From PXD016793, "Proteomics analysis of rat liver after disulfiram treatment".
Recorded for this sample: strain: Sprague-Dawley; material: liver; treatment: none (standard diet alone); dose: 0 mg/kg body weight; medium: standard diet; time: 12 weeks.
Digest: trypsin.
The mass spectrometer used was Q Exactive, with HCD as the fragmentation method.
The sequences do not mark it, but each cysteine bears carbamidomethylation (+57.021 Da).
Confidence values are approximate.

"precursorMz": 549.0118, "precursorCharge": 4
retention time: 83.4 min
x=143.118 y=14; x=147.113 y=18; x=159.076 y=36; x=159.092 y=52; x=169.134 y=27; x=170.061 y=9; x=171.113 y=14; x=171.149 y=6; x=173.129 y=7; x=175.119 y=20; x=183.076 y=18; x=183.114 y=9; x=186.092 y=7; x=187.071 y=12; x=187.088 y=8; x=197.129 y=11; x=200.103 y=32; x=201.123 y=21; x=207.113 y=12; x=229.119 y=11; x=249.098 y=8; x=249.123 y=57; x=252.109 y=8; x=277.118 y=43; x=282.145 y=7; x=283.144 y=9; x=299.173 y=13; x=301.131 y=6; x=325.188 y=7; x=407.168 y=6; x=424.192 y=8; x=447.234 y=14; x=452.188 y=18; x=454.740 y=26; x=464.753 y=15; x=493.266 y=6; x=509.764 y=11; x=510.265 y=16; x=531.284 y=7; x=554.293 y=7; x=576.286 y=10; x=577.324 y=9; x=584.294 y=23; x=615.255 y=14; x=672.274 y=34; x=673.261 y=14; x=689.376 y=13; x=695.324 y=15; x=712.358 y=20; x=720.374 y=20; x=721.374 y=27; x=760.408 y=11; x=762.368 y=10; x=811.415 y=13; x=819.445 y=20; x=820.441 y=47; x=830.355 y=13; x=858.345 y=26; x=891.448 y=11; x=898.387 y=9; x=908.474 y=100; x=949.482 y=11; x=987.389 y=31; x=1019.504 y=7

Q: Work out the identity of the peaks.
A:
mz,ion
147.113,y1
447.234,y3
584.294,y4
712.358,y5
811.415,y6
908.474,y7
454.740,y7 2+
554.293,y9 2+
187.071,b2
452.188,b4
615.255,b5
672.274,b6
858.345,b7
987.389,b8
695.324,y5-NH3
891.448,y7-NH3
1019.504,y8-NH3
159.076,a2
424.192,a4
830.355,a7
143.118,int VA-CO
169.134,int PV-CO
171.113,int VA
197.129,int PV
200.103,int AQ
201.123,int EV-CO
229.119,int EV
252.109,int HN
299.173,int VAQ
301.131,int HY
325.188,int QPV
407.168,int YGW
576.286,int PVQHN
762.368,int PVQHNW
159.092,Imm-W

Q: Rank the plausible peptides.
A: DAQHYGWEVAQPVQHNWK (0.99)

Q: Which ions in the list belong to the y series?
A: y1, y3, y4, y5, y6, y7 and y9.

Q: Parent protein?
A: Thioredoxin reductase 2, mitochondrial (Txnrd2, Q9Z0J5), residues 111 to 128.